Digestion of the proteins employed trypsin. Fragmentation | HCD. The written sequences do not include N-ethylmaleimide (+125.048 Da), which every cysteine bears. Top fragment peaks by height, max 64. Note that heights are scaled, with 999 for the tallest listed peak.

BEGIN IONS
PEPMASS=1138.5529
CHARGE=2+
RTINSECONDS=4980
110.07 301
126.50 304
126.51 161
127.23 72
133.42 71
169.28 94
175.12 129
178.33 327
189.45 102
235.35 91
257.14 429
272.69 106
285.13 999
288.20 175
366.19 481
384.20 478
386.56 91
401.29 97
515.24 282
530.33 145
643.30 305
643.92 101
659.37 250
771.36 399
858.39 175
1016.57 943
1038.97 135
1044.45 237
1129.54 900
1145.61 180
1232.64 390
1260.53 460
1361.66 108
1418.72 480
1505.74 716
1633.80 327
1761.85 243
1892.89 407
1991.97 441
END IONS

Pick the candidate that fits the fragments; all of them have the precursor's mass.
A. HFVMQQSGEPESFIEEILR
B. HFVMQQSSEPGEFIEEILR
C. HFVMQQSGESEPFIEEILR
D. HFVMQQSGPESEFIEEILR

Selected: C, HFVMQQSGESEPFIEEILR. Match counts for b and y ions: 19 for A, 17 for B, 22 for C and 17 for D.

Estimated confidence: 0.99
Identified fragments: y1+ +R = 175.12; y2+ +L = 288.20; y3+ +I = 401.29; y4+ +E = 530.33; y5+ +E = 659.37; y8+ +PFI = 1016.57; y9+ +E = 1145.61; y10+ +S = 1232.64; y12+ +GE = 1418.72; y13+ +S = 1505.74; y14+ +Q = 1633.80; y15+ +Q = 1761.85; y16+ +M = 1892.89; y17+ +V = 1991.97; b2+ +HF = 285.13; b3+ +V = 384.20; b4+ +M = 515.24; b5+ +Q = 643.30; b6+ +Q = 771.36; b7+ +S = 858.39; b9+ +GE = 1044.45; b11+ +SE = 1260.53; b3-H2O+ = 366.19; a2+ = 257.14; prec-H2O++ = 1129.54; H immonium = 110.07